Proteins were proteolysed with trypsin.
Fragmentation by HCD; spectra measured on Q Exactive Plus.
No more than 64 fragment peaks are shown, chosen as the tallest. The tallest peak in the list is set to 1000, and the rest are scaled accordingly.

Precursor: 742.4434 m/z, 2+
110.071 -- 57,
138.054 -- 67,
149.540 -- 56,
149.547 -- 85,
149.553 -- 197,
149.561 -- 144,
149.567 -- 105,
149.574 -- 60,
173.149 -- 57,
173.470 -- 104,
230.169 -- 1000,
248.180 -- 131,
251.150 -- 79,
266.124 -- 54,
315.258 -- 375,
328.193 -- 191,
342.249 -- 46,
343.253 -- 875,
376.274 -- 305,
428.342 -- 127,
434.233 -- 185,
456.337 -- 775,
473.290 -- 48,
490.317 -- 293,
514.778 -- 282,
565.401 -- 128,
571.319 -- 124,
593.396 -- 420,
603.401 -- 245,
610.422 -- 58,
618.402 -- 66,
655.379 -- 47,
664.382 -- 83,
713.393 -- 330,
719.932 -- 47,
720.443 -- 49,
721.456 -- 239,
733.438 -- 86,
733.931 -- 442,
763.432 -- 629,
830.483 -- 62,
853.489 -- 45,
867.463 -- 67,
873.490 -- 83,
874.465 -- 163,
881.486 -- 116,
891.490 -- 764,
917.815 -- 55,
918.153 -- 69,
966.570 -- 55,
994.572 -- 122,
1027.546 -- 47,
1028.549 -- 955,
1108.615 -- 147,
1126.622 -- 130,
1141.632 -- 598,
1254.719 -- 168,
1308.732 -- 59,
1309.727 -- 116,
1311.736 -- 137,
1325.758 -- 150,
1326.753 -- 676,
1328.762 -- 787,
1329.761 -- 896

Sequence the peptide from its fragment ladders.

The precursor appears at m/z 742.4434 with charge 2+; its neutral mass is 1482.872 Da.

y series, C-terminal end first, starting from the mass of water plus a proton (19.018):
y1 376.274: +357.256 = K(+229.16)
y2 490.317: +114.043 = N
y3 603.401: +113.084 = L/I
y4 763.432: +160.031 = C(+57.02)
y5 891.490: +128.058 = Q
y6 1028.549: +137.059 = H
y7 1141.632: +113.083 = L/I
Remainder from the last y ion to MH+: 342.25 = L/I with the terminal +229.16

The b ions, taken from the N-terminus, build up from a proton (1.007):
b1 343.253: +342.246 = L/I with the terminal +229.16
b2 456.337: +113.084 = L/I
b3 593.396: +137.059 = H
b4 721.456: +128.060 = Q
b5 881.486: +160.030 = C(+57.02)
b6 994.572: +113.086 = L/I
b7 1108.615: +114.043 = N
Gap from the last b ion to MH+ - H2O: 357.25 = K(+229.16)

So the match is [TMT6plex]-IIHQC[Carbamidomethyl]LNK[TMT6plex], and its mass works out to 1482.875 Da. The mass differences alone cannot distinguish L from I.

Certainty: 0.99
Peak assignments: 376.274 y1, 490.317 y2, 603.401 y3, 763.432 y4, 891.490 y5, 1028.549 y6, 514.778 y6²⁺, 1141.632 y7, 571.319 y7²⁺, 343.253 b1, 456.337 b2, 593.396 b3, 721.456 b4, 881.486 b5, 994.572 b6, 1108.615 b7, 473.290 y2-NH3, 874.465 y5-NH3, 315.258 a1, 428.342 a2, 565.401 a3, 853.489 a5, 966.570 a6, 733.438 prec-H2O²⁺, 733.931 prec-NH3²⁺, 251.150 internal IH, 266.124 internal HQ, 110.071 immonium H, 230.169 tag ion